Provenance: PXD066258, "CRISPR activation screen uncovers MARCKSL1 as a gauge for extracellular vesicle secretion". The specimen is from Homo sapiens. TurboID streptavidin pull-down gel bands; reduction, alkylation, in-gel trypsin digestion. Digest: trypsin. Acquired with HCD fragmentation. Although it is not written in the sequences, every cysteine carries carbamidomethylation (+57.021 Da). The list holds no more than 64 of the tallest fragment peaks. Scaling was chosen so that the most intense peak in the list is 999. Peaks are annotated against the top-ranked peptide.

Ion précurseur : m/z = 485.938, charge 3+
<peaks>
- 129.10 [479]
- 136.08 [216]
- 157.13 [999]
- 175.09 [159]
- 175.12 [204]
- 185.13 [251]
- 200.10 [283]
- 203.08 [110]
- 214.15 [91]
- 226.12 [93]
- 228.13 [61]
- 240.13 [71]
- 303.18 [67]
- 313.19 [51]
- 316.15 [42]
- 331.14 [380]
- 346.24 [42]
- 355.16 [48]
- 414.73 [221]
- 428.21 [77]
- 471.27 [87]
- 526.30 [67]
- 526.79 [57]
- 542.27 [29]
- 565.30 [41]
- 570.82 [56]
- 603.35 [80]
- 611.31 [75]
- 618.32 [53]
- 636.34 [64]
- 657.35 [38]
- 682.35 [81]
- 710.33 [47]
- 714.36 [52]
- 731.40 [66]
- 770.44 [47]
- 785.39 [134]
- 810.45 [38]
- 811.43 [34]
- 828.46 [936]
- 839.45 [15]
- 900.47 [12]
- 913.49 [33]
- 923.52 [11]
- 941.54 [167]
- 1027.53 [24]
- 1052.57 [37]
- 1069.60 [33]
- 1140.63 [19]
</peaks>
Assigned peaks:
346.24,y3 +KAK
603.35,y5 +EQ
731.40,y6 +Q
828.46,y7 +P
414.73,y7 2+
941.54,y8 +L
471.27,y8 2+
1069.60,y9 +Q
1140.63,y10 +A
570.82,y10 2+
636.34,y11 2+ +M
185.13,b2 +AI
129.10,y1-H2O
810.45,y7-H2O
811.43,y7-NH3
923.52,y8-H2O
1052.57,y9-NH3
526.30,y9-H2O 2+
526.79,y9-NH3 2+
157.13,a2
175.09,int(MA-CO)
200.10,int(AQ)
203.08,int(MA)
226.12,int(PQ)
313.19,int(AQL)
331.14,int(MAQ)
355.16,int(PQE)
611.31,int(PQEQK)
682.35,int(PQEQKA)
Call: AIMAQLPQEQKAK
How sure: 0.99
Mods: none
Chemical formula: C63H110N18O19S
Monoisotopic mass: 1454.7915 Da
Matched intensity: 79%
Protein match: Catenin alpha-1 (CTNNA1, P35221)
Species: Homo sapiens
Measured neutral mass: 1454.792 Da